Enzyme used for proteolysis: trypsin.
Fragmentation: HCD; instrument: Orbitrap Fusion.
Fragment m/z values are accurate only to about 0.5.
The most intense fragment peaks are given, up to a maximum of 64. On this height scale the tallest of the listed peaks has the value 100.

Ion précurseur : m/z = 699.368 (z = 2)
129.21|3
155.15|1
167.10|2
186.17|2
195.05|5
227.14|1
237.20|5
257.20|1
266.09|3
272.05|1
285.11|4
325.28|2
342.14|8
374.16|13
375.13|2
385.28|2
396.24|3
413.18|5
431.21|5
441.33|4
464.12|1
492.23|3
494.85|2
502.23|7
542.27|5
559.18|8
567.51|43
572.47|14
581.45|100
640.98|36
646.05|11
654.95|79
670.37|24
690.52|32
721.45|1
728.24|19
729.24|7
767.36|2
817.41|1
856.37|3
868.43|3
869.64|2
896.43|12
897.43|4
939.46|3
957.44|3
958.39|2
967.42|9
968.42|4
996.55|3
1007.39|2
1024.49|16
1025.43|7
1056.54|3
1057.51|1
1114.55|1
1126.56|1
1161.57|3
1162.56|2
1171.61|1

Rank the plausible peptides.
#1 ANRVTKPEAGHFA (99%)

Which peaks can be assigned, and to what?
237.20 y2, 374.16 y3, 431.21 y4, 502.23 y5, 728.24 y7, 856.37 y8, 957.44 y9, 1056.54 y10, 342.14 b3, 441.33 b4, 542.27 b5, 670.37 b6, 896.43 b8, 967.42 b9, 1024.49 b10, 1161.57 b11, 581.45 b11 2+, 572.47 b11-H2O 2+, 646.05 b12-H2O 2+, 868.43 a8, 996.55 a10, 654.95 b12 2+ or y12-H2O 2+, 690.52 p-H2O 2+, 375.13 y3 isotope, 729.24 y7 isotope, 897.43 b8 isotope, 958.39 y9 isotope, 968.42 b9 isotope, 1025.43 b10 isotope, 1057.51 y10 isotope, 1162.56 b11 isotope

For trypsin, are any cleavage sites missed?
The missed-cleavage count is 1, with no cut after R3.

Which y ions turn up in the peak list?
y2, y3, y4, y5, y7, y8, y9 and y10.

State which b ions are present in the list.
b3, b4, b5, b6, b8, b9, b10 and b11.

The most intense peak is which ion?
m/z 581.45 = b11 2+; the first 11 residues (ANRVTKPEAGH), charge 2+.